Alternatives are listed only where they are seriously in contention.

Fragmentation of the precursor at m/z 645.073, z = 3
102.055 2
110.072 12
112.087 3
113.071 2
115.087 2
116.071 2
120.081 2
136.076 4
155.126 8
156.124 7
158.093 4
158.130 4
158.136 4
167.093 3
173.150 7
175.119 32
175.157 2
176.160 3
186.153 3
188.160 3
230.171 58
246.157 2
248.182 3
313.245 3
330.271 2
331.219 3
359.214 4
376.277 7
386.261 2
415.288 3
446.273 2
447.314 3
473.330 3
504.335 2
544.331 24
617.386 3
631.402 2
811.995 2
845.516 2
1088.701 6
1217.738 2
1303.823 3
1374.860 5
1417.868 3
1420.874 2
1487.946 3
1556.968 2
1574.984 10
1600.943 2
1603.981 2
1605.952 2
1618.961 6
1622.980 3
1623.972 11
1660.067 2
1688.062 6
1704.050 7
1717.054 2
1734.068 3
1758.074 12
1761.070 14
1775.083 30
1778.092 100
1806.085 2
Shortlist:
1. (+229.16)-EK(+229.16)ETK(+229.16)ALSLAR	99%
Elemental formula: C77[13C]12H156N19[15N]3O24
Calculated monoisotopic mass: 1932.1976 Da
Share of listed intensity explained: 31%
Bonds covered: 9 of 10
Observed mass: 1932.197 Da
Stretches of unproven order: T4-K5
Assigned peaks:
m/z 175.119: y1
m/z 246.157: y2
m/z 446.273: y4
m/z 1088.701: y8
m/z 1217.738: y9
m/z 359.214: b1
m/z 845.516: b3
m/z 1303.823: b5
m/z 1374.860: b6
m/z 1487.946: b7
m/z 1574.984: b8
m/z 1688.062: b9
m/z 158.093: y1-NH3
m/z 1556.968: b8-H2O
m/z 331.219: a1
m/z 1660.067: a9
m/z 102.055: immonium E
m/z 112.087: immonium R-NH3
m/z 230.171: cleaved tag

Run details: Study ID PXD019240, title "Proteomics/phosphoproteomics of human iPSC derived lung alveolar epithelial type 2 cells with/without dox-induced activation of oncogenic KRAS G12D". The sample was prepared from Homo sapiens. Sample conditions: strain: iPSC line with NKX2-1 GFP and SFTPC tdTomato reporters; material: iPSC-derived alveolar epithelial type 2 cells; genotype: doxycycline-inducible KRAS G12D in AAVS1; extract: whole proteome; tmt mix: doxycycline vs vehicle. The protein sample was treated with trypsin for digestion. Instrument used: Q Exactive HF-X. Multiply charged fragments may be listed at their singly charged m/z, since the data were charge-deconvoluted.